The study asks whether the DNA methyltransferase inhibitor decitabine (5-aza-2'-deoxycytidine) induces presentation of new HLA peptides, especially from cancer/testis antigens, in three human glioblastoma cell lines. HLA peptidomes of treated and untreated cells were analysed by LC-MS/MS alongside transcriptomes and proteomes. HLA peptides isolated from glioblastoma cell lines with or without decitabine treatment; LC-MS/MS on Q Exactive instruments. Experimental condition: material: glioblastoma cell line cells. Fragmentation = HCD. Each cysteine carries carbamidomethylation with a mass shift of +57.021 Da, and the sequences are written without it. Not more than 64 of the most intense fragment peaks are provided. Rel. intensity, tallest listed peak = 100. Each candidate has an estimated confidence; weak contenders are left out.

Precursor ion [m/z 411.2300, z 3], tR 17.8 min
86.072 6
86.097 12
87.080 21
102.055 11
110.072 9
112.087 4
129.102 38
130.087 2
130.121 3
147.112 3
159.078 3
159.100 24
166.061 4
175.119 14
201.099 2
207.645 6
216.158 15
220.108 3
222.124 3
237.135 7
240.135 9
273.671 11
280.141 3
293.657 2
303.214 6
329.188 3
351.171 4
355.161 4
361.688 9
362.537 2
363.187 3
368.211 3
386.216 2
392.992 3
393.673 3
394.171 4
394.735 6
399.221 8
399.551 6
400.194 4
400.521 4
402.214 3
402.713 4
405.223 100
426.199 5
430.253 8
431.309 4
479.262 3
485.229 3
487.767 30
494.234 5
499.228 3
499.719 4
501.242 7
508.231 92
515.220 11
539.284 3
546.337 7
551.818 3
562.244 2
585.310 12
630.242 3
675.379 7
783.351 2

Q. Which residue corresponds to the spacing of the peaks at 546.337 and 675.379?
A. gap=129.042; residue=glutamate (E); residue mass=129.043

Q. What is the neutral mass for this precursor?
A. Multiplying (m/z − 1.00728) by 3 gives a neutral mass of 1230.668 Da.

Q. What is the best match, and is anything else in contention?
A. {"EKDALEDKKR": "strong"}

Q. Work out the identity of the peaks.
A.
86.097,L/I immonium
102.055,a1
112.087,R-NH3 immonium
175.119,y1
207.645,y3-NH3++
216.158,y3++
240.135,b2-H2O
273.671,y4++
303.214,y2
329.188,y5-H2O++
355.161,b3-H2O
368.211,y9+++
394.735,y6++
405.223,prec-H2O+++
426.199,b4-H2O
430.253,y7++
431.309,y3
487.767,y8++
539.284,b5-H2O
546.337,y4
551.818,y9++
675.379,y5
783.351,b7-H2O